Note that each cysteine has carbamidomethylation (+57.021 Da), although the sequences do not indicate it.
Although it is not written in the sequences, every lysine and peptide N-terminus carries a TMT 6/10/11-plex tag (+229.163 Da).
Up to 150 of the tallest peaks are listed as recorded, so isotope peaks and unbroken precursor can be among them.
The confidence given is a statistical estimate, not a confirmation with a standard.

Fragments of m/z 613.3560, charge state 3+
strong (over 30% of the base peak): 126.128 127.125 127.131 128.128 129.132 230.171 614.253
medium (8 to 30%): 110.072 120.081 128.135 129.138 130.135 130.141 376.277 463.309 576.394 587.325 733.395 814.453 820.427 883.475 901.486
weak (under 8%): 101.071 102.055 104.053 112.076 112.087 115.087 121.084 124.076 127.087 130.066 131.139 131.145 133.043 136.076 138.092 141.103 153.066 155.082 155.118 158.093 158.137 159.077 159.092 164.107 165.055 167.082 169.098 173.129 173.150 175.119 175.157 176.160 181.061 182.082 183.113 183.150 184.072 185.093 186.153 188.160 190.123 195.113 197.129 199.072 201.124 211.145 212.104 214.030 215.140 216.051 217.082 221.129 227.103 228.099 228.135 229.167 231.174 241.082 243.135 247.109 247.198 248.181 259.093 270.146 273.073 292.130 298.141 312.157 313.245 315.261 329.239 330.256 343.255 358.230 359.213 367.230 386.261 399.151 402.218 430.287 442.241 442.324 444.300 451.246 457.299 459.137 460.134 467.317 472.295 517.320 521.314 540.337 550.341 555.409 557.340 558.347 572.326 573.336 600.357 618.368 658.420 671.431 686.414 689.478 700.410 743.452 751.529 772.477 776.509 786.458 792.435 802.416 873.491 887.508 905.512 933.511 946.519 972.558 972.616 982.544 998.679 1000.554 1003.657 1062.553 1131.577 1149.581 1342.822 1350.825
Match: LSSTDSLESLLSK
Confidence: 99%
Modified residues: only the fixed ones | Monoisotopic mass: 1837.0450 Da | Share of listed intensity explained: 54% | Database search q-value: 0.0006
Matched peaks: [(129.132, "tag reporter"), (128.128, "tag reporter"), (230.171, "intact tag"), (127.131, "tag reporter"), (127.125, "tag reporter"), (126.128, "tag reporter"), (130.141, "tag reporter"), (129.138, "tag reporter"), (130.135, "tag reporter"), (463.309, "y2+"), (128.135, "tag reporter"), (376.277, "y1+"), (820.427, "b6+"), (733.395, "b5+"), (576.394, "y3+"), (802.416, "b6-H2O+"), (102.055, "immonium E"), (1131.577, "b9-H2O+"), (343.255, "b1+"), (933.511, "b7+"), (430.287, "b2+"), (517.320, "b3+"), (231.174, "intact tag 13C"), (315.261, "a1+"), (776.509, "y5+"), (618.368, "b4+"), (792.435, "a6+"), (131.145, "tag reporter"), (1062.553, "b8+"), (905.512, "a7+"), (689.478, "y4+"), (131.139, "tag reporter"), (600.357, "b4-H2O+"), (1149.581, "b9+")]

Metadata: The sample material stems from Homo sapiens. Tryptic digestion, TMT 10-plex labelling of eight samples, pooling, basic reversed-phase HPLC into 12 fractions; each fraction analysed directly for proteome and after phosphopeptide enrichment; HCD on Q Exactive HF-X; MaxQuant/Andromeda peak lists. Recorded for this sample: strain: iPSC line with NKX2-1 GFP and SFTPC tdTomato reporters; material: iPSC-derived alveolar epithelial type 2 cells; genotype: doxycycline-inducible KRAS G12D in AAVS1; extract: whole proteome; tmt mix: doxycycline vs vehicle. enzyme=trypsin. Instrument of acquisition: Q Exactive HF-X. Multiply charged fragments may be listed at their singly charged m/z, since the data were charge-deconvoluted.